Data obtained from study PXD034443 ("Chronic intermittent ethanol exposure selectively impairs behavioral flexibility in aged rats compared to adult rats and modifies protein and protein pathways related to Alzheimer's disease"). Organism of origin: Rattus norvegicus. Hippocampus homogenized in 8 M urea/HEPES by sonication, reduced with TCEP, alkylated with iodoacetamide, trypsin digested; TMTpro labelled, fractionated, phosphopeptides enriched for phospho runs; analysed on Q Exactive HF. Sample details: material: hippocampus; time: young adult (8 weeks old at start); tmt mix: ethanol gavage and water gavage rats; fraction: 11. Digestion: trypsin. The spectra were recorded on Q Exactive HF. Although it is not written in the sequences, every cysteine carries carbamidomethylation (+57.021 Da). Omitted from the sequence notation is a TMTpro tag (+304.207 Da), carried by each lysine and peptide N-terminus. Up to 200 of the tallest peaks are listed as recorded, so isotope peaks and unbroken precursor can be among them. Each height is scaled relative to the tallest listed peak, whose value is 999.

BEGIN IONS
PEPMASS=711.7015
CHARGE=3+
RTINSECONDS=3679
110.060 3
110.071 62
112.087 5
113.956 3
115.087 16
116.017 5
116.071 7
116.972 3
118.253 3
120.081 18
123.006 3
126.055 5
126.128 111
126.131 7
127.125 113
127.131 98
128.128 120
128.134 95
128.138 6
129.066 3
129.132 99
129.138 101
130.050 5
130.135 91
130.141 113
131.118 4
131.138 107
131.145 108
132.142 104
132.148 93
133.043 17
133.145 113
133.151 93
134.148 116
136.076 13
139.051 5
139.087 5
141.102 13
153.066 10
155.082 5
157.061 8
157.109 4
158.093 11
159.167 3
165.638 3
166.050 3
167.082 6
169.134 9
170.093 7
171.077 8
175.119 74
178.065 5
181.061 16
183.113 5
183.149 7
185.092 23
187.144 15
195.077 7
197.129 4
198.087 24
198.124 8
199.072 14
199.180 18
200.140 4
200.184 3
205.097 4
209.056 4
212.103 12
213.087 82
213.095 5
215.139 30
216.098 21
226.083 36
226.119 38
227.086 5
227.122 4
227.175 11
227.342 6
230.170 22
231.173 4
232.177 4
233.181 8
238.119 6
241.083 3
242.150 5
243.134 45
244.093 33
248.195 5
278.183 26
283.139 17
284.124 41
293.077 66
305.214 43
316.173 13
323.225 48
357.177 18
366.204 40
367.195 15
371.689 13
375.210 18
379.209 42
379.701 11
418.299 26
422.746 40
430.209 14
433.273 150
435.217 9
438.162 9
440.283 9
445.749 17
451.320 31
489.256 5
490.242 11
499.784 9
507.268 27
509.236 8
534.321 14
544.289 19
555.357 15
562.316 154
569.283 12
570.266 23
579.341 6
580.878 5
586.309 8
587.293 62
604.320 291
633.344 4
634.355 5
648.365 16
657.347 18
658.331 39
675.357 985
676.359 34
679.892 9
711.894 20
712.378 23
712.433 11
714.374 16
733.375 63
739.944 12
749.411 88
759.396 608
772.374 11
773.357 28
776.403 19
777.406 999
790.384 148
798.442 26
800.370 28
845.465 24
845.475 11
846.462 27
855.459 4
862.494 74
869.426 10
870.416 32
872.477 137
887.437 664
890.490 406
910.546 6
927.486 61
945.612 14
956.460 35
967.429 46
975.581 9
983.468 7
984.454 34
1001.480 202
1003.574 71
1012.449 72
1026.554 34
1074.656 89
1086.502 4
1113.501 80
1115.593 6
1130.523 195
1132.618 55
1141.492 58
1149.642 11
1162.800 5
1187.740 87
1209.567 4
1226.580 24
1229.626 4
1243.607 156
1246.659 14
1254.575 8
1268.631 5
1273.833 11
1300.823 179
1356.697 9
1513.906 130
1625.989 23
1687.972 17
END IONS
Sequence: QENTIIENPDAPQGFR
Assignment confidence: confident, 99%
Could also be: none found
Theoretical neutral mass: 2132.0823 Da
Share of listed intensity explained: 80%
Backbone bonds with an ion: 13 of 15
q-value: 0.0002
Taxon: Rattus norvegicus
Observed mass: 2132.083 Da
Peak identities:
mz,ion
112.087,immonium R-NH3
120.081,immonium F
126.128,reporter ion
126.131,reporter ion
127.125,reporter ion
127.131,reporter ion
128.128,reporter ion
128.134,reporter ion
128.138,reporter ion
129.132,reporter ion
129.138,reporter ion
130.135,reporter ion
130.141,reporter ion
131.138,reporter ion
131.145,reporter ion
132.142,reporter ion
132.148,reporter ion
133.145,reporter ion
133.151,reporter ion
134.148,reporter ion
157.109,y1-H2O
158.093,y1-NH3
175.119,y1
185.092,internal PD-CO
187.144,internal TI-CO
197.129,internal TI-H2O
198.087,internal NT-H2O
198.124,internal PQ-CO
199.180,internal II-CO
200.184,internal II-CO M+1
205.097,internal GF
212.103,internal NP
213.087,internal PD
215.139,internal TI
216.098,internal NT
226.083,internal EN-H2O
226.119,internal PQ
227.086,internal EN-H2O M+1
227.122,internal PQ M+1
227.175,internal II
243.134,internal IE
244.093,internal EN
283.139,internal PQG
284.124,internal PDA
305.214,cleaved tag
357.177,internal IEN
379.209,y3
430.209,internal PQGF
433.273,b1
435.217,y8-H2O 2+
489.256,y4-H2O
490.242,y4-NH3
507.268,y4
509.236,internal PDAPQ
534.321,a2
562.316,b2
587.293,y5-NH3
604.320,y5
648.365,a3
658.331,y6-NH3
675.357,y6
676.359,y6 M+1
749.411,a4
759.396,b4-H2O
772.374,y7-H2O
773.357,y7-NH3
777.406,b4
790.384,y7
862.494,a5
869.426,y8-H2O
870.416,y8-NH3
872.477,b5-H2O
887.437,y8
890.490,b5
975.581,a6
983.468,y9-H2O
984.454,y9-NH3
1001.480,y9
1003.574,b6
1113.501,y10-NH3
1115.593,b7-NH3
1130.523,y10
1132.618,b7
1226.580,y11-NH3
1229.626,b8-NH3
1243.607,y11
1246.659,b8
1356.697,y12